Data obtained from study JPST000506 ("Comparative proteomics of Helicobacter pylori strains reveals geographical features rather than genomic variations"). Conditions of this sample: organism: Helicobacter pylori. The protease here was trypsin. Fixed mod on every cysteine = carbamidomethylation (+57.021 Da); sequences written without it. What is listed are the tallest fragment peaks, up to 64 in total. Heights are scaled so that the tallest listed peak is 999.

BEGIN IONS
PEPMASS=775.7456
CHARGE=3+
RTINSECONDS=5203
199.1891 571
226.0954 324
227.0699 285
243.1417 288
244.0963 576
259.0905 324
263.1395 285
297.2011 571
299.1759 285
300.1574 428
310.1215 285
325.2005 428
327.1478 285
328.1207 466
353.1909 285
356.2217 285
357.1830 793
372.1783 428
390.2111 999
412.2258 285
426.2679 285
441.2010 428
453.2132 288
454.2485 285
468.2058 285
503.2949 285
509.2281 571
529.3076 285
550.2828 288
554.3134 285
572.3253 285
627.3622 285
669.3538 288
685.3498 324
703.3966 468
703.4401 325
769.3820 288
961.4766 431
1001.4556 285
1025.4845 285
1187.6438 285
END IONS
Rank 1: NALDASPINEILIEESLLGWK
Match probability: 90%
Modifications: none; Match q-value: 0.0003; Protein: Carbamoyl phosphate synthase large chain (carB, O25577); Location: 192-212; Precursor neutral mass: 2324.215 Da; Order not fixed by the main ion series: N1-L3, D4-E10, S16-L17, G19-K21
Assignments:
- y3, 390.2111
- y4, 503.2949
- y6, 703.3966
- y8, 961.4766
- y10, 1187.6438
- b3, 299.1759
- b10, 1025.4845
- b5-NH3, 468.2058
- int(ALD), 300.1574
- int(EIL), 356.2217
- int(IEE), 372.1783